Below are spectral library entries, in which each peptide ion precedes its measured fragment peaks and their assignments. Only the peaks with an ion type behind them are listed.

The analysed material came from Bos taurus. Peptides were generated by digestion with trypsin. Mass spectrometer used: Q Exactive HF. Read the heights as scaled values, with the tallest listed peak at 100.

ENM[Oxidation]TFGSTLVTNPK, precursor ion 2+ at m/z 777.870
916.518=100% y9
1063.568=63% y10
244.166=52% y2
459.251=51% y4
558.324=39% y5
373.116=33% b3-18
1164.626=33% y11
474.167=31% b4-18
249.090=27% internal M[Oxidation]T
129.103=26% y1-18
147.112=26% y1
859.479=23% y8
Chance of being right: 0.90